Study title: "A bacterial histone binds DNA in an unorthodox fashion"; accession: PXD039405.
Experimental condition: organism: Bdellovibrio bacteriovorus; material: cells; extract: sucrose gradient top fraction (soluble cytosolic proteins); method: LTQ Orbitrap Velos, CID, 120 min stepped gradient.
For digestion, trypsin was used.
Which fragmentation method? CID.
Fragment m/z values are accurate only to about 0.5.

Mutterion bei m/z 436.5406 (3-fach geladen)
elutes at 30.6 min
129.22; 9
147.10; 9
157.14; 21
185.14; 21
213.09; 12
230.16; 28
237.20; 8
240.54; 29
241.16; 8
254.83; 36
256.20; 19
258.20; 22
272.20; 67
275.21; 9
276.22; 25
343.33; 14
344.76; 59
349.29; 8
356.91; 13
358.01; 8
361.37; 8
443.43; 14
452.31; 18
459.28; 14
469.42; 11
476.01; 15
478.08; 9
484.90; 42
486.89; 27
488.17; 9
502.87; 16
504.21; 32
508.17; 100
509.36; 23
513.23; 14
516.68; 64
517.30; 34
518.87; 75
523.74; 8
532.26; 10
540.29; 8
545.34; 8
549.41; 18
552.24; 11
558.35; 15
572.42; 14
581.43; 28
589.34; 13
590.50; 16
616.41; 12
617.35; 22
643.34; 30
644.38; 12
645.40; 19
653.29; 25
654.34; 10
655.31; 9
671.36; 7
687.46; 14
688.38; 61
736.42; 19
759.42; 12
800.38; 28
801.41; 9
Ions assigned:
* 518.87 = y8++
* 272.20 = b2
* 516.68 = b8++
* 254.83 = b4++
* 581.43 = b9++
* 800.38 = y6
* 276.22 = y2
* 653.29 = y5
* 258.20 = y2-H2O
* 452.31 = b7++
* 469.42 = y7++
* 552.24 = y4
* 654.34 = y5 iso1
* 147.10 = y1
* 129.22 = a1 or y1-H2O
* 801.41 = y6 iso1
Likeliest peptide: RDVHFTM(ox)EEK, 0.99
Mods: oxidation on M7
Elemental formula: C55H86N16O19S
Precursor mass error: +1.8 ppm
Matched intensity: 32%
Backbone bonds with an ion: 8 of 9
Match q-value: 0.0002
Organism: Bdellovibrio bacteriovorus
Precursor neutral mass: 1306.600 Da